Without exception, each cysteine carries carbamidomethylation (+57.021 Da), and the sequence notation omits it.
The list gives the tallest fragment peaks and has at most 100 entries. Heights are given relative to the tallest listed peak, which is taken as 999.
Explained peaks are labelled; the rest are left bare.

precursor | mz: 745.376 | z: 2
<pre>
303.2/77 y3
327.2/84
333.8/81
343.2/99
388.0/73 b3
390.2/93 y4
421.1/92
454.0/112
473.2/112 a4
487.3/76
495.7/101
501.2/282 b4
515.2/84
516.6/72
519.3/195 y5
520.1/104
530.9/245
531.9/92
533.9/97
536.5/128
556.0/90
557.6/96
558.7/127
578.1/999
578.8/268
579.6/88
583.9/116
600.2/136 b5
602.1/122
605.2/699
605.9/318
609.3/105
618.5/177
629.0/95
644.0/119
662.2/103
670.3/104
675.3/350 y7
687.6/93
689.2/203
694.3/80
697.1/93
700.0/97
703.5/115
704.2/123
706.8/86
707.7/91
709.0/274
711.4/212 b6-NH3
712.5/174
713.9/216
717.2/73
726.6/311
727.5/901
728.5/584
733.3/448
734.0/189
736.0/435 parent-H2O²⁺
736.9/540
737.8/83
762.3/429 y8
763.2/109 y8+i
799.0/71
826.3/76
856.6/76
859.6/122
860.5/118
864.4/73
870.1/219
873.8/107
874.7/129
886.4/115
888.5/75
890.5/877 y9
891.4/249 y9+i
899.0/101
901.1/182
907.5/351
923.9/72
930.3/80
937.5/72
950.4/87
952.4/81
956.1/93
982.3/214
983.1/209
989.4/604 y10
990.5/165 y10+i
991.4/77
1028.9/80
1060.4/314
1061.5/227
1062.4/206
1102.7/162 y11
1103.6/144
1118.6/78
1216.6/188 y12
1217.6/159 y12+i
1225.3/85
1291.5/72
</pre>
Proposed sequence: ICNLVQSGVESGAR
Confidence in the match: 0.99
Modified residues: only the fixed ones; Chemical formula: C60H104N20O22S; Calculated monoisotopic mass: 1488.7355 Da; Explained intensity: 26%; Protein match: methylmalonate-semialdehyde dehydrogenase (CoA acylating) (KP509_19G023700, A0A8T2SKJ3); Protein positions: 388-401

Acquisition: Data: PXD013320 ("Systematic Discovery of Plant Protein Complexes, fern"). The sample analysed here came from Ceratopteris richardii. Conditions of this sample: run type: fraction series; material: frond extract; extract: native extract, size exclusion chromatography. The enzyme used for digestion was trypsin. Tandem mass spectra were obtained on Orbitrap Fusion. Low-resolution MS/MS; allow 0.5 m/z on fragment masses.